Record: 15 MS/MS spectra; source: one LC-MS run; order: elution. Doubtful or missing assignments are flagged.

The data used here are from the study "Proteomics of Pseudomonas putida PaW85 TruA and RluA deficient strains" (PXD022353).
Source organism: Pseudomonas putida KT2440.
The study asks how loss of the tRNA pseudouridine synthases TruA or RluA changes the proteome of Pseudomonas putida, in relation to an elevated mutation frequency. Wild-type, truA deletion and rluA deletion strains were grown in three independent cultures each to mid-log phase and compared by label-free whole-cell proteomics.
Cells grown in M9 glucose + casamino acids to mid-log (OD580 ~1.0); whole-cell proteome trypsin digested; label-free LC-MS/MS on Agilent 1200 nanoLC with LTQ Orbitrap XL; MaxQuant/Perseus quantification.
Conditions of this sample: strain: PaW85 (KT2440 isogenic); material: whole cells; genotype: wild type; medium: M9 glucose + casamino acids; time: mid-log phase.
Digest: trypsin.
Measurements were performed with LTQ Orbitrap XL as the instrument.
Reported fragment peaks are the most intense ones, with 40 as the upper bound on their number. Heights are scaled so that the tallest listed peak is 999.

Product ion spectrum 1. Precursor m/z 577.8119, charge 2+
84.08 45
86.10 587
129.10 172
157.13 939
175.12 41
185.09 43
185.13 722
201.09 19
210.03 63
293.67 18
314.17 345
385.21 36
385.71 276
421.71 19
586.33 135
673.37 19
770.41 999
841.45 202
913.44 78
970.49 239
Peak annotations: 175.12: y1, 586.33: y5, 293.67: y5++, 770.41: y7, 385.71: y7++, 841.45: y8, 970.49: y9, 185.13: b2, 314.17: b3, 385.21: b4, 157.13: a2, 185.09: internal PS, 201.09: internal EA, 86.10: Imm-L/I
Rank 1: AIEAPSPNTVR (confidence 99%)
Intensity explained: 92% | Protein's organism: Pseudomonas putida

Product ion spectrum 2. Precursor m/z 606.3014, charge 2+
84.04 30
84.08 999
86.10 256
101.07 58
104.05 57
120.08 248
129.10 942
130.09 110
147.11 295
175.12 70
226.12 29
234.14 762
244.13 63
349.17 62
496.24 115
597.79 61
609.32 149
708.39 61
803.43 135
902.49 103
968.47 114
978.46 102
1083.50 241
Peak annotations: 147.11: y1, 234.14: y2, 349.17: y3, 496.24: y4, 609.32: y5, 708.39: y6, 968.47: y8, 1083.50: y9, 244.13: b2, 978.46: b8, 129.10: y1-H2O, 130.09: y1-NH3, 226.12: b2-H2O, 597.79: p-NH3++, 84.04: Imm-E-H2O, 84.08: Imm-K-NH3, 86.10: Imm-L/I, 104.05: Imm-M, 120.08: Imm-F
Rank 1: KDMEVLFDSK (confidence 99%)
Intensity explained: 93% | Protein's organism: Pseudomonas putida

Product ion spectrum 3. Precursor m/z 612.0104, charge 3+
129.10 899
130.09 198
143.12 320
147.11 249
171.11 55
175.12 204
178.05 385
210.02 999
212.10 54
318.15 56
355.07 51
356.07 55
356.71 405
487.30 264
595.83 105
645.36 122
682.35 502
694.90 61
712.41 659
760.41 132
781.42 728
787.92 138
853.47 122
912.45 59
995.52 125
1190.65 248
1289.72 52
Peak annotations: 147.11: y1, 1190.65: y11, 595.83: y11++, 1289.72: y12, 645.36: y12++, 694.90: y13++, 760.41: y14++, 853.47: y16++, 787.92: b15++, 129.10: y1-H2O, 130.09: y1-NH3
Rank 1: KSVMVVSADVYRPAAIK (confidence 90%)
Intensity explained: 32% | Protein's organism: Pseudomonas putida

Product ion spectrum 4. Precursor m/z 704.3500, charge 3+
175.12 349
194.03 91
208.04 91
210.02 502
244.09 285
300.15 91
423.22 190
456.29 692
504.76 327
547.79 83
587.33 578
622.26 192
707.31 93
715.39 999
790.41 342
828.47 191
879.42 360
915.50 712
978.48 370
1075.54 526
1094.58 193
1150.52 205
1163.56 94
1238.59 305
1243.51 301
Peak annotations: 175.12: y1, 456.29: y4, 587.33: y5, 715.39: y6, 828.47: y7, 915.50: y8, 1075.54: y9, 1238.59: y10
Rank 1: SRDAKDTVYC[+57.0215]SIQMPIAR (confidence 90%)
Intensity explained: 53% | Protein's organism: Pseudomonas putida

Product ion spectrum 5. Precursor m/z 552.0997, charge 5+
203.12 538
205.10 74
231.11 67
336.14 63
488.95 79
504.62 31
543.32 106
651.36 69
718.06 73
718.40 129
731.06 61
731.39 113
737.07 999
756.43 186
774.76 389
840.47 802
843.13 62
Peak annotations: 543.32: y9++, 651.36: y11++, 756.43: y13++, 504.62: y13+++, 840.47: y15++, 718.06: y20+++, 737.07: y21+++, 774.76: y22+++, 231.11: b2, 203.12: a2, 205.10: internal GF, 336.14: internal MGF, 718.40: y20+++ 13C
Rank 1: VMGFIGGTADKPAPITDKEAEAILRR (confidence 90%)
Intensity explained: 92% | Protein's organism: Pseudomonas putida

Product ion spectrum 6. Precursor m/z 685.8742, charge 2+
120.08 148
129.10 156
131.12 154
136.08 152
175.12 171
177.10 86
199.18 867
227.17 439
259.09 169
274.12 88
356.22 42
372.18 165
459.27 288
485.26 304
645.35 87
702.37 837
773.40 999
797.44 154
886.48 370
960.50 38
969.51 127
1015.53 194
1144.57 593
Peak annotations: 175.12: y1, 459.27: y4, 645.35: y5, 702.37: y6, 773.40: y7, 886.48: y8, 1015.53: y9, 1144.57: y10, 227.17: b2, 356.22: b3, 485.26: b4, 969.51: b9, 199.18: a2, 259.09: internal EE, 372.18: internal IEE
Rank 1: LIEEIAGWGQVR (confidence 99%)
Intensity explained: 85% | Protein's organism: Pseudomonas putida

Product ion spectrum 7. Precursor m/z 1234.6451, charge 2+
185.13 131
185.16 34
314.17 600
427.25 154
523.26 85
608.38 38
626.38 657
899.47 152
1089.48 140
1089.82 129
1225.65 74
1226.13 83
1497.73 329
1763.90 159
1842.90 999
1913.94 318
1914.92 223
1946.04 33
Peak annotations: 899.47: y8, 1497.73: y14, 1842.90: y17, 1913.94: y18, 185.13: b2, 314.17: b3, 427.25: b4, 626.38: b6, 608.38: b6-H2O, 1225.65: p-H2O++, 1226.13: p-NH3++
Rank 1: AIEIKAPTFPESVADGTVATWHK (confidence 90%)
Intensity explained: 81% | Protein's organism: Pseudomonas putida

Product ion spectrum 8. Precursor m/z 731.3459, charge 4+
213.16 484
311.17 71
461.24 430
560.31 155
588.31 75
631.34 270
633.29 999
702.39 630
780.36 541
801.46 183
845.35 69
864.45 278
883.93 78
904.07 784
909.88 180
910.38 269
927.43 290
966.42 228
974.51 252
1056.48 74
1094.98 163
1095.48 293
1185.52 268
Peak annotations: 461.24: y4, 633.29: y6, 780.36: y7, 927.43: y8, 1056.48: y9, 1185.52: y10, 845.35: y14++, 909.88: y15++, 966.42: y16++, 1094.98: y19++, 904.07: y23+++, 213.16: b2, 910.38: y15++ 13C, 1095.48: y19++ 13C
Rank 1: VIFMDKGSIIEDC[+57.0215]TKEEFFGDQSAR (confidence 90%)
Intensity explained: 72% | Protein's organism: Pseudomonas putida

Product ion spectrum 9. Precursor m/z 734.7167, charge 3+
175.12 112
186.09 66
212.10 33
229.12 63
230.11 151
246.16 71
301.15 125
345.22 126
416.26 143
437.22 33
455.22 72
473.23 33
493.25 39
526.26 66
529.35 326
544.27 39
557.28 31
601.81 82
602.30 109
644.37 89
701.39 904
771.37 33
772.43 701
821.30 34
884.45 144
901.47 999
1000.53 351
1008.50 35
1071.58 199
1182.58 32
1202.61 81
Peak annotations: 175.12: y1, 246.16: y2, 345.22: y3, 416.26: y4, 529.35: y5, 644.37: y6, 701.39: y7, 772.43: y8, 901.47: y9, 1000.53: y10, 1071.58: y11, 301.15: b4, 473.23: b6, 544.27: b7, 1202.61: b14, 455.22: b6-H2O, 526.26: b7-H2O, 771.37: b10-H2O, 884.45: b11-H2O, 212.10: internal TQ-H2O, 229.12: internal VE, 230.11: internal TQ
Rank 1: AGATTAAGSTITQAVEAGDLAVAR (confidence 95%)
Intensity explained: 91% | Protein's organism: Pseudomonas putida

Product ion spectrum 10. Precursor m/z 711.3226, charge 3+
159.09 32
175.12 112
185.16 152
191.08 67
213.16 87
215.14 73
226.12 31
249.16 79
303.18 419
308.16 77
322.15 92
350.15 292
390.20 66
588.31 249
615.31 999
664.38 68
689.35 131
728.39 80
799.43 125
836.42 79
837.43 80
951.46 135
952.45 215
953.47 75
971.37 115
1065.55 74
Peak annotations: 390.20: y3, 615.31: y5, 308.16: y5++, 728.39: y6, 799.43: y7, 350.15: b2, 971.37: b7, 322.15: a2, 226.12: internal PQ, 159.09: Imm-W
Rank 1: YWIDYDDFSQALPQNEK (confidence 45%); or YWIDYDDFSQAIPQNEK (confidence 45%)

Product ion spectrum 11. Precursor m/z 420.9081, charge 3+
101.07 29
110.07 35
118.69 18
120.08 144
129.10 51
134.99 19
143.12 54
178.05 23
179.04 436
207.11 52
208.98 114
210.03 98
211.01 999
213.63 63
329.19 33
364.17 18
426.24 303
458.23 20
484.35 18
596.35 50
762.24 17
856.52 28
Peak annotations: 329.19: y3, 426.24: y4, 213.63: y4++, 596.35: y6, 856.52: y8, 143.12: a2, 120.08: Imm-F
Rank 1: AVSFFLGLPGPR (confidence 90%)
Intensity explained: 26% | Protein's organism: Pseudomonas putida

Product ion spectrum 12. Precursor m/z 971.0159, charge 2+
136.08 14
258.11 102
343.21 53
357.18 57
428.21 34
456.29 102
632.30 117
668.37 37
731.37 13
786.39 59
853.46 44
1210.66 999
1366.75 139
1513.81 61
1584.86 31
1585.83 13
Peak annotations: 343.21: y3, 456.29: y4, 668.37: y6, 853.46: y8, 1210.66: y11, 1366.75: y13, 1513.81: y14, 1584.86: y15, 258.11: b3, 357.18: b4, 428.21: b5, 632.30: b7, 731.37: b8
Rank 1: ADAVAFGVPFIANPDLPAR (confidence 99%)
Intensity explained: 95% | Protein's organism: Pseudomonas putida

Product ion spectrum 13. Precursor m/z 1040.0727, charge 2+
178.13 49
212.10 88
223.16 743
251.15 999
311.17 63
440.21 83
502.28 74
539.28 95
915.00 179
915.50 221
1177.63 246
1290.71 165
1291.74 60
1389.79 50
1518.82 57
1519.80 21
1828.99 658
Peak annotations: 502.28: y4, 1177.63: y11, 1290.71: y12, 1389.79: y13, 1518.82: y14, 1828.99: y17, 915.00: y17++, 251.15: b2, 223.16: a2, 212.10: internal PN, 311.17: internal PNV, 440.21: internal PNVE, 539.28: internal PNVEV, 915.50: y17++ 13C
Rank 1: HLPNVEVIGFSSLLAHFAK (confidence 65%); or HLPNVEVLGFSSLLAHFAK (confidence 25%)

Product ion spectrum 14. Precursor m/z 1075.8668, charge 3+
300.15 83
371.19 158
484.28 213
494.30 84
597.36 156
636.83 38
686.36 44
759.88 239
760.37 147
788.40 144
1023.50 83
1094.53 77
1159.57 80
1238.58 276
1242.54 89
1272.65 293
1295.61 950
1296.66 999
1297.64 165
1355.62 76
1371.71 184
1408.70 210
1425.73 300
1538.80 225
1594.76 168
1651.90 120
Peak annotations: 494.30: y4, 1023.50: y9, 1094.53: y10, 1238.58: y12, 1295.61: y13, 1408.70: y14, 1594.76: y16, 1159.57: b10, 1272.65: b11, 636.83: b11++, 1371.71: b12, 686.36: b12++, 759.88: b13++, 760.37: y15-H2O++, 300.15: internal IGE
Rank 1: LFQEDPKTEAIVM[+15.9949]IGEIGGSAEEEAAAYIK (confidence 90%)
Intensity explained: 53% | Protein's organism: Pseudomonas putida

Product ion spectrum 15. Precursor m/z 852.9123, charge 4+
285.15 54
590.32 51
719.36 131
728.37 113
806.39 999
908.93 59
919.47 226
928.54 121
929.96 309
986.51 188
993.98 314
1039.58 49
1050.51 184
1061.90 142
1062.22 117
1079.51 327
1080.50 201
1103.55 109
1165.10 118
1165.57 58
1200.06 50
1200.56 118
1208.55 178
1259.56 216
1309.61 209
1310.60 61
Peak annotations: 590.32: y5, 719.36: y6, 806.39: y7, 919.47: y8, 1079.51: y9, 1208.55: y10, 1309.61: y11, 285.15: b3, 1259.56: b11, 929.96: b16++, 993.98: b17++, 1050.51: b18++, 1165.57: b20++
Rank 1: AVNWSDDRDSIKQLTEQITEC[+57.0215]LSENESIK (confidence 90%)
Intensity explained: 69% | Protein's organism: Pseudomonas putida